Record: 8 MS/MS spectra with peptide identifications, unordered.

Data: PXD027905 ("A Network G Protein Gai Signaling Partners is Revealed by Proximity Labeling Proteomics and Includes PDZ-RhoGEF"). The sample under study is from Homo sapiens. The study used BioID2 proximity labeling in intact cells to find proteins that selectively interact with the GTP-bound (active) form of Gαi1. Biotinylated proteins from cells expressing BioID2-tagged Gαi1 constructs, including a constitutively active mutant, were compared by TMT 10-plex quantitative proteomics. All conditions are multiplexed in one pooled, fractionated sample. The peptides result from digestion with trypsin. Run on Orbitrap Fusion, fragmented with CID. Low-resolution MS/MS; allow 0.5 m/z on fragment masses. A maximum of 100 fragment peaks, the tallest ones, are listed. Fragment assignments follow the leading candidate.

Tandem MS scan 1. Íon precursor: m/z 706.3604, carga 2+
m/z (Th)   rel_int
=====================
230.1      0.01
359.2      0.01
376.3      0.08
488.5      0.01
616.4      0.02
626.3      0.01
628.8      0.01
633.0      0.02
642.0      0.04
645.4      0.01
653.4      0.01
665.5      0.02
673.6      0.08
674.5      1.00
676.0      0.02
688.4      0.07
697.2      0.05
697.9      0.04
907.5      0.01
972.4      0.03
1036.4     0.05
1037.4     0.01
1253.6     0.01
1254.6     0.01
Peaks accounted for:
m/z 376.3: y1 +K(+229.16)
m/z 616.4: b3 +(+229.16)-EQE
m/z 907.5: y6-18
m/z 697.2: parent-18(2+)
Best candidate: (+229.16)-EQESAM(+15.99)DK(+229.16) (90%)

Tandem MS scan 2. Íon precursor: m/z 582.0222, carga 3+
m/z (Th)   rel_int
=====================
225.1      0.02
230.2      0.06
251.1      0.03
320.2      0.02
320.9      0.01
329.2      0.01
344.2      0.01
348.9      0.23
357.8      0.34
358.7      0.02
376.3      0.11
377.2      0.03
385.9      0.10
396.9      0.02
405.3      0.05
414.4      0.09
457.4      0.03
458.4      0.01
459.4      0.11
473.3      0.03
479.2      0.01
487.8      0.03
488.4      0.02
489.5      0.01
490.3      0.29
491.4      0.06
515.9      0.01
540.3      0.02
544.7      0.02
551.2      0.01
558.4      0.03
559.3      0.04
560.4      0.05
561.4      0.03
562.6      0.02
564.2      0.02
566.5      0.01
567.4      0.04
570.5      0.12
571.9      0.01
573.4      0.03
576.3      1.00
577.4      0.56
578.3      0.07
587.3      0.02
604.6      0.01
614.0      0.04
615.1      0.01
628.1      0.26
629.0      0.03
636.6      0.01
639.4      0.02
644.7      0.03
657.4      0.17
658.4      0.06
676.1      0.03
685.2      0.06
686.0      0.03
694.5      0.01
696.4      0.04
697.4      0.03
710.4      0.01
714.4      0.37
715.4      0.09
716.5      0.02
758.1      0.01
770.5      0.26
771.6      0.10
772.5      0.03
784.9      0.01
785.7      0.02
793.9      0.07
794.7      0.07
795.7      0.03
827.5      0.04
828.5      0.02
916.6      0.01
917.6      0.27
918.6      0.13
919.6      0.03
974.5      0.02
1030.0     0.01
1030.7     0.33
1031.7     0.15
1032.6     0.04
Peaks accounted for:
m/z 376.3: y1 +K(+229.16)
m/z 490.3: y2 +N
m/z 577.4: y3 +S
m/z 714.4: y4 +H
m/z 357.8: y4(2+)
m/z 827.5: y5 +L
m/z 414.4: y5(2+)
m/z 974.5: y6 +F
m/z 487.8: y6(2+)
m/z 457.4: b2 +(+229.16)-NI
m/z 558.4: b3 +T
m/z 657.4: b4 +V
m/z 770.5: b5 +L
m/z 385.9: b5(2+)
m/z 917.6: b6 +F
m/z 459.4: b6(2+)
m/z 1030.7: b7 +L
m/z 628.1: b9(2+) +HS
m/z 473.3: y2-17
m/z 559.3: y3-18
m/z 560.4: y3-17
m/z 696.4: y4-18
m/z 576.3: parent-18(3+)
m/z 377.2: y1 13C
m/z 491.4: y2 13C
m/z 578.3: y3 13C
m/z 658.4: b4 13C
m/z 715.4: y4 13C
m/z 771.6: b5 13C
m/z 828.5: y5 13C
m/z 918.6: b6 13C
m/z 1031.7: b7 13C
Best candidate: (+229.16)-NITVLFLHSNK(+229.16) (99%)

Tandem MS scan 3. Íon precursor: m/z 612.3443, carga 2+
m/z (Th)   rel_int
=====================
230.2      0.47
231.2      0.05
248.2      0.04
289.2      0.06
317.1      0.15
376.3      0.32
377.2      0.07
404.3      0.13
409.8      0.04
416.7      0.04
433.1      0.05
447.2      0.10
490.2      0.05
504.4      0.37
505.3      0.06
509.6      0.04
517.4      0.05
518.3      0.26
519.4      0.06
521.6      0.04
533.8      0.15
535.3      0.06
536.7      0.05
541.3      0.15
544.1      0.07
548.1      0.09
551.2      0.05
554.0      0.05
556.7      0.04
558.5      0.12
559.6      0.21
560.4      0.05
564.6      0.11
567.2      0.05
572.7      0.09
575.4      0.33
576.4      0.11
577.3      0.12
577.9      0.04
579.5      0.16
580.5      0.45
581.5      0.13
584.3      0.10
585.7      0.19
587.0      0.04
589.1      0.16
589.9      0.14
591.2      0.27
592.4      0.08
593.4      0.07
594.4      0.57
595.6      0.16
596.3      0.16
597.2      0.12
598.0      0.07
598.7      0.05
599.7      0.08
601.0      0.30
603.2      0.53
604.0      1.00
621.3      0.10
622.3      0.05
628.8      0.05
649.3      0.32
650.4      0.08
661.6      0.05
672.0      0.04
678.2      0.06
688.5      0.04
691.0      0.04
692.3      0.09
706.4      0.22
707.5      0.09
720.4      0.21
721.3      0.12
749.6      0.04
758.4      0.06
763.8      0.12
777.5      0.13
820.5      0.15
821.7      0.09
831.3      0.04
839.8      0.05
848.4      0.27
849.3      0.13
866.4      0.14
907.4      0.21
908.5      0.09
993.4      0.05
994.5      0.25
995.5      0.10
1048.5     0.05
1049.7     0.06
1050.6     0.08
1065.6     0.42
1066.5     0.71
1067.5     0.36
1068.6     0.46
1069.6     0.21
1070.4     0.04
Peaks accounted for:
m/z 447.2: y2 +AK(+229.16)
m/z 504.4: y3 +G
m/z 575.4: y4 +A
m/z 706.4: y5 +M
m/z 820.5: y6 +N
m/z 907.4: y7 +S
m/z 317.1: b1 +(+229.16)-S
m/z 404.3: b2 +S
m/z 518.3: b3 +N
m/z 649.3: b4 +M
m/z 720.4: b5 +A
m/z 777.5: b6 +G
m/z 848.4: b7 +A
m/z 831.3: b7-17
m/z 289.2: a1
m/z 490.2: a3
m/z 376.3: y1 or a2
m/z 603.2: parent-18(2+)
m/z 505.3: y3 13C
m/z 519.4: b3 13C
m/z 576.4: y4 13C
m/z 650.4: b4 13C
m/z 707.5: y5 13C
m/z 721.3: b5 13C
m/z 821.7: y6 13C
m/z 849.3: b7 13C
m/z 908.5: y7 13C
Best candidate: (+229.16)-SSNMAGAK(+229.16) (99%)

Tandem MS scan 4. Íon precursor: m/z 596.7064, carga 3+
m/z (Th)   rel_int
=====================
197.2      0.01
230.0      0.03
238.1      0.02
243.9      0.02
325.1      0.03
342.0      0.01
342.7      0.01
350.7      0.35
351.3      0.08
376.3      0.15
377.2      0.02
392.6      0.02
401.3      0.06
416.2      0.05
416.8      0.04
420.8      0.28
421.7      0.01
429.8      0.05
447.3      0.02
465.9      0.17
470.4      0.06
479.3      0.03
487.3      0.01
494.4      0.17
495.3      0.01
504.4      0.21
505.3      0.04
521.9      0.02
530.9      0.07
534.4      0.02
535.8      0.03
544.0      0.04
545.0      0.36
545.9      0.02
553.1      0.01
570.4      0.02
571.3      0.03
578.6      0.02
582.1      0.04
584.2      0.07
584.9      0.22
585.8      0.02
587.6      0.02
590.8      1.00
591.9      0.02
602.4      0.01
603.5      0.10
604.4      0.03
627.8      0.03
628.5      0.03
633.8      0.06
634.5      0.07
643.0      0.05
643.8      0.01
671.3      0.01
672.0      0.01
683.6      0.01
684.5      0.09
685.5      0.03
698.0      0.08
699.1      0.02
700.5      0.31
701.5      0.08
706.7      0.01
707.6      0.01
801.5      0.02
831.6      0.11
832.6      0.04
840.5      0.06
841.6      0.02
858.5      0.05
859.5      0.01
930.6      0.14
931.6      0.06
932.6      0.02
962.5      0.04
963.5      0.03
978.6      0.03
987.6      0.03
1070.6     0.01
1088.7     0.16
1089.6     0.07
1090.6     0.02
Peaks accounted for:
m/z 376.3: y1 +K(+229.16)
m/z 504.4: y2 +Q
m/z 603.5: y3 +V
m/z 700.5: y4 +P
m/z 350.7: y4(2+)
m/z 401.3: y5(2+) +T
m/z 858.5: y6 +G
m/z 429.8: y6(2+)
m/z 479.3: y7(2+) +V
m/z 684.5: b4
m/z 831.6: b5 +F
m/z 930.6: b6 +V
m/z 465.9: b6(2+)
m/z 987.6: b7 +G
m/z 494.4: b7(2+)
m/z 1088.7: b8 +T
m/z 545.0: b8(2+)
m/z 643.0: b10(2+) +PV
m/z 840.5: y6-18
m/z 420.8: y6-18(2+)
m/z 590.8: parent-18(3+)
m/z 377.2: y1 13C
m/z 505.3: y2 13C
m/z 604.4: y3 13C
m/z 685.5: b4 13C
m/z 701.5: y4 13C
m/z 832.6: b5 13C
m/z 841.6: y6-18 13C
m/z 859.5: y6 13C
m/z 931.6: b6 13C
m/z 1089.6: b8 13C
Best candidate: (+229.16)-DIIIFVGTPVQK(+229.16) (99%)

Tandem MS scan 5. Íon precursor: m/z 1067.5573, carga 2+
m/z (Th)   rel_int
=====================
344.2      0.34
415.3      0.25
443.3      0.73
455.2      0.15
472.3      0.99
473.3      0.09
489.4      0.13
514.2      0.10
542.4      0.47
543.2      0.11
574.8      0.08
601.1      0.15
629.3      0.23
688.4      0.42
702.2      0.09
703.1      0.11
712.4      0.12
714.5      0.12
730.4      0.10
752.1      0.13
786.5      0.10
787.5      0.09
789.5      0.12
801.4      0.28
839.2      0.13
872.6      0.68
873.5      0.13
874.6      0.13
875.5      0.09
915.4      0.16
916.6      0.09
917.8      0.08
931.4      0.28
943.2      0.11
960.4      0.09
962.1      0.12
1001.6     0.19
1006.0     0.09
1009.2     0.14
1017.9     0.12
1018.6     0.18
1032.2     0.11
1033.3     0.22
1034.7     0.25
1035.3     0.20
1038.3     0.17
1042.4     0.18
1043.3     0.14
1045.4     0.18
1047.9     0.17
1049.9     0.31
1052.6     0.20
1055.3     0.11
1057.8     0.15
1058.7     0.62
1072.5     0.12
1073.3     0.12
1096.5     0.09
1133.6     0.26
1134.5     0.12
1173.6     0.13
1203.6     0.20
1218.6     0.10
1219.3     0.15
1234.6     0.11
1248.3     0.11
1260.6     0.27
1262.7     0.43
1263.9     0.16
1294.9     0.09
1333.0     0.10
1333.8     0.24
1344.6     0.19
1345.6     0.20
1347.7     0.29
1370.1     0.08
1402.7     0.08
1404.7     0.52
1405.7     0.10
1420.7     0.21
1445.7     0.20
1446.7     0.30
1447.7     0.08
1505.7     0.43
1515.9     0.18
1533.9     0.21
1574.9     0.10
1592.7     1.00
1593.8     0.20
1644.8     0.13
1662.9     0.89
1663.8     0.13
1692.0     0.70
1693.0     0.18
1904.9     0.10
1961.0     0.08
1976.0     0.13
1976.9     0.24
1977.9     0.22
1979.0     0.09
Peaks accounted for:
m/z 472.3: y4
m/z 714.5: y6 +LE
m/z 801.4: y7 +S
m/z 872.6: y8 +A
m/z 1001.6: y9 +E
m/z 1072.5: y10 +A
m/z 1203.6: y11 +M
m/z 1260.6: y12 +G
m/z 1347.7: y13 +S
m/z 1404.7: y14 +G
m/z 703.1: y14(2+)
m/z 1505.7: y15 +T
m/z 1592.7: y16 +S
m/z 1692.0: y17 +V
m/z 344.2: b1 +(+229.16)-N
m/z 443.3: b2 +V
m/z 542.4: b3 +V
m/z 629.3: b4 +S
m/z 730.4: b5 +T
m/z 787.5: b6 +G
m/z 931.4: b8 +SG
m/z 1133.6: b10 +MA
m/z 1262.7: b11 +E
m/z 1333.8: b12 +A
m/z 1420.7: b13 +S
m/z 1533.9: b14 +L
m/z 1662.9: b15 +E
m/z 712.4: b5-18
m/z 1402.7: b13-18
m/z 1644.8: b15-18
m/z 415.3: a2
m/z 1058.7: parent-18(2+)
m/z 473.3: y4 13C
m/z 873.5: y8 13C
m/z 1134.5: b10 13C
m/z 1405.7: y14 13C
m/z 1593.8: y16 13C
m/z 1663.8: b15 13C
m/z 1693.0: y17 13C
Best candidate: (+229.16)-NVVSTGSGMAEASLEPSIR (99%)

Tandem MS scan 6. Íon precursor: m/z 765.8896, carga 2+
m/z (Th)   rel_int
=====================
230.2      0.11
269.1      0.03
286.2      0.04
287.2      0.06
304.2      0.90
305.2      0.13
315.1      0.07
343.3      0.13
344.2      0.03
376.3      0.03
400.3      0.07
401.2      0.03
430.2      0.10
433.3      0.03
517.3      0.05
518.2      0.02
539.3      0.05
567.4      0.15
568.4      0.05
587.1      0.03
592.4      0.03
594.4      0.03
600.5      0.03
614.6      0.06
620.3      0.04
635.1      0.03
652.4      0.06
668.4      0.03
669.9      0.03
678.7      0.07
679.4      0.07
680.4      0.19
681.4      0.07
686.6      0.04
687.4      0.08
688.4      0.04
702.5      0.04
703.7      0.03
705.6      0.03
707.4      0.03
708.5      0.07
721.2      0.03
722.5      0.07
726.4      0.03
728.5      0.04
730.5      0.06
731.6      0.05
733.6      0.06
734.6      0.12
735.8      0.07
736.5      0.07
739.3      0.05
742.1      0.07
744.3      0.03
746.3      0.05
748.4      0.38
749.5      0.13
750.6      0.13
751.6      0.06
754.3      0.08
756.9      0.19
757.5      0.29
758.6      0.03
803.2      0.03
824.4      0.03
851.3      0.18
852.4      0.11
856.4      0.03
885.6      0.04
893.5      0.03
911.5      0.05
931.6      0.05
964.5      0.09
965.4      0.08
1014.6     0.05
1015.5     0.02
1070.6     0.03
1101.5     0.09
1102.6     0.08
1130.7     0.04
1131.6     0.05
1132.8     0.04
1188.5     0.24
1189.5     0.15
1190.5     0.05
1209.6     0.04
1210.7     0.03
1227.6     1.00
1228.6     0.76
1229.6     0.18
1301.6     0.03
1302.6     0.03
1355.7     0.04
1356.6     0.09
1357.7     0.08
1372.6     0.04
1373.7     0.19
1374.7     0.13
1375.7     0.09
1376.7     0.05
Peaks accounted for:
m/z 304.2: y2 +ER
m/z 620.3: y6
m/z 851.3: y9 +SGS
m/z 964.5: y10 +L
m/z 1101.5: y11 +H
m/z 1188.5: y12 +S
m/z 343.3: b1 +(+229.16)-I
m/z 430.2: b2 +S
m/z 567.4: b3 +H
m/z 680.4: b4 +L
m/z 911.5: b7 +SGS
m/z 1227.6: b11
m/z 1356.6: b12 +E
m/z 286.2: y2-18
m/z 287.2: y2-17
m/z 746.3: y8-18
m/z 893.5: b7-18
m/z 1209.6: b11-18
m/z 539.3: a3
m/z 652.4: a4
m/z 756.9: parent-18(2+)
m/z 568.4: b3 13C
m/z 681.4: b4 13C
m/z 852.4: y9 13C
m/z 1102.6: y11 13C
m/z 1189.5: y12 13C
m/z 1210.7: b11-18 13C
m/z 1228.6: b11 13C
m/z 1357.7: b12 13C
Best candidate: (+229.16)-ISHLSGSGSGDER (99%)

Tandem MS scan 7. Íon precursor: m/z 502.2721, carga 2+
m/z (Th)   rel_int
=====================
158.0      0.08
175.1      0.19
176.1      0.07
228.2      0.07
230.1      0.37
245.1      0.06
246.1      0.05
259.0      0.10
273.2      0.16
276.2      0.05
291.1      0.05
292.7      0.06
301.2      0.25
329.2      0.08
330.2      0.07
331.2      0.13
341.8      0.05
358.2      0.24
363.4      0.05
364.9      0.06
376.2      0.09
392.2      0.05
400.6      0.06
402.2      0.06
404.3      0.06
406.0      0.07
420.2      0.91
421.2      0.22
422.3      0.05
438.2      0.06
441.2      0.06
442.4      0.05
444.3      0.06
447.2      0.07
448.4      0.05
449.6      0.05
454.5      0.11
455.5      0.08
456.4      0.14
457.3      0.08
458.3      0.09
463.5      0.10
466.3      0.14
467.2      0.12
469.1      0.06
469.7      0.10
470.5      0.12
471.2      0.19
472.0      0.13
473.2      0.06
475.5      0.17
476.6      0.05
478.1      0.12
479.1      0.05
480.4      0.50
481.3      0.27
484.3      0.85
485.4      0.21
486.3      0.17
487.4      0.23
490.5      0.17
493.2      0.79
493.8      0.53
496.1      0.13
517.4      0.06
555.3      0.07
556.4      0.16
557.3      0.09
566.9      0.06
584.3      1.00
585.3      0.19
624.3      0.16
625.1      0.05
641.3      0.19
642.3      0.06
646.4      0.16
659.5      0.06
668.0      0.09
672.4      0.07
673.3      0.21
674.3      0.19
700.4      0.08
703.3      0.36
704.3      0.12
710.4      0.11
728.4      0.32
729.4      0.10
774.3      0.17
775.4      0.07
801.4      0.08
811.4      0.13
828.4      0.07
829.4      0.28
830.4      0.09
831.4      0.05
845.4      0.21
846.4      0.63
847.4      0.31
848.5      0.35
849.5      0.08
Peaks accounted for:
m/z 175.1: y1 +R
m/z 276.2: y2 +T
m/z 420.2: y4 +GS
m/z 646.4: y6 +PE
m/z 703.3: y7 +G
m/z 301.2: b1 +(+229.16)-A
m/z 358.2: b2 +G
m/z 584.3: b4 +PE
m/z 641.3: b5 +G
m/z 728.4: b6 +S
m/z 829.4: b7 +T
m/z 158.0: y1-17
m/z 402.2: y4-18
m/z 710.4: b6-18
m/z 811.4: b7-18
m/z 273.2: a1
m/z 556.4: a4
m/z 700.4: a6
m/z 493.2: parent-18(2+)
m/z 421.2: y4 13C
m/z 585.3: b4 13C
m/z 642.3: b5 13C
m/z 704.3: y7 13C
m/z 729.4: b6 13C
m/z 830.4: b7 13C
Best candidate: (+229.16)-AGPEGSTR (99%)

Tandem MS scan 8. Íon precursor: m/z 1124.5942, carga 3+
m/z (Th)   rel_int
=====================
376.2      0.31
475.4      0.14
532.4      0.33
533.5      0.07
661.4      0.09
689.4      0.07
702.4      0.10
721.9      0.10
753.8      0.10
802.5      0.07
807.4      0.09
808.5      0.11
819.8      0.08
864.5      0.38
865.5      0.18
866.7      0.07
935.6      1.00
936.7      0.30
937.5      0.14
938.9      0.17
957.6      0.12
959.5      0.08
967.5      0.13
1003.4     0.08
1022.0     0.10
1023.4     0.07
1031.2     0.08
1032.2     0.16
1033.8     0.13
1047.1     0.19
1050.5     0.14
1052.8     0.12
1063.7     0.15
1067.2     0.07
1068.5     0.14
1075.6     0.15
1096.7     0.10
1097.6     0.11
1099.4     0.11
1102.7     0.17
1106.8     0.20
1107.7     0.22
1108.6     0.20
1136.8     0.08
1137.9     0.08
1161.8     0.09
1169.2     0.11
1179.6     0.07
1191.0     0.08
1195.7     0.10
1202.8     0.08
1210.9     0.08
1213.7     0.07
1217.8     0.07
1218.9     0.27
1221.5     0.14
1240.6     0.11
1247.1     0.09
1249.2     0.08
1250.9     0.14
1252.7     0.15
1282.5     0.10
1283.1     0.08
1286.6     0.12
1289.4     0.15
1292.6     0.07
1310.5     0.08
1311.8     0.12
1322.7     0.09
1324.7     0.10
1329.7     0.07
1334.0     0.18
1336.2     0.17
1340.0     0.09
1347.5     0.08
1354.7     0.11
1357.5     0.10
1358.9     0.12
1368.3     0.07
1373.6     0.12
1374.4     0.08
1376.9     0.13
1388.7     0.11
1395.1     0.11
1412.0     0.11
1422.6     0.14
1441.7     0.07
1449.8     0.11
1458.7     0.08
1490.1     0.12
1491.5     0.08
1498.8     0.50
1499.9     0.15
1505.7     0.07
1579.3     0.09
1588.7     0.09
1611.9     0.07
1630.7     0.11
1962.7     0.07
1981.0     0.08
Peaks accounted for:
m/z 376.2: y1 +K(+229.16)
m/z 475.4: y2 +V
m/z 532.4: y3 +G
m/z 661.4: y4 +E
m/z 808.5: y5 +F
m/z 937.5: y6 +E
m/z 1050.5: y7 +L
m/z 1179.6: y8 +E
m/z 1292.6: y9 +L
m/z 864.5: b6
m/z 935.6: b7 +A
m/z 1981.0: b17
m/z 1283.1: b22(2+)
m/z 1498.8: b26(2+)
m/z 1161.8: b20(2+) or y19-18(2+)
m/z 533.5: y3 13C
m/z 865.5: b6 13C
m/z 936.7: b7 13C
Best candidate: (+229.16)-GTVTYIAPPGNYDTSDVVLELEFEGVK(+229.16) (99%)